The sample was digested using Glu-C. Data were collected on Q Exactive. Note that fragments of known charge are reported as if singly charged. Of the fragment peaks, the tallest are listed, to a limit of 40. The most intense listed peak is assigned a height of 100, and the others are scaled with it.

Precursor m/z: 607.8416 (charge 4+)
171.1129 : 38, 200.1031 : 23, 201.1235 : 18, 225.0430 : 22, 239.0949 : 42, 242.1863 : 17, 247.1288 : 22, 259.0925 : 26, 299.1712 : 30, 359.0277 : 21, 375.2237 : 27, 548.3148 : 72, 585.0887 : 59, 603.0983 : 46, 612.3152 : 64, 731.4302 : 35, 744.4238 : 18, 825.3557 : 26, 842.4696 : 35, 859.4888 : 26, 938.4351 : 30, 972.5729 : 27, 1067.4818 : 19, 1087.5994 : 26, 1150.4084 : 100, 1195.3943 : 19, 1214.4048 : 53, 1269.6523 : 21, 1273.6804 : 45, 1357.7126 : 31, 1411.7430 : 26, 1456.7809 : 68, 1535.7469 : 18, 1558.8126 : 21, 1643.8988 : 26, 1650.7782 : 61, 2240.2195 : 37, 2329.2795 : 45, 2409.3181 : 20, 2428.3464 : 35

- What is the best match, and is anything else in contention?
  VAQLKKSADTLWDIQKDLKDL
P(correct): 99%
Alternatives: nothing close

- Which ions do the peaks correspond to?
  171.1129,b2
247.1288,y2
299.1712,b3
375.2237,y3
731.4302,y6
842.4696,y7-NH3
859.4888,y7
972.5729,y8
1087.5994,y9
1273.6804,y10
1456.7809,b13
2240.2195,y19-H2O
2329.2795,y20
2428.3464,parent

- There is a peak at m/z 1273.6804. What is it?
  For m/z 1273.6804, the assignment is y10: the last 10 residues (WDIQKDLKDL), charge 1+.

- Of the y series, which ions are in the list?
  y2, y3, y6, y7, y8, y9, y10 and y20.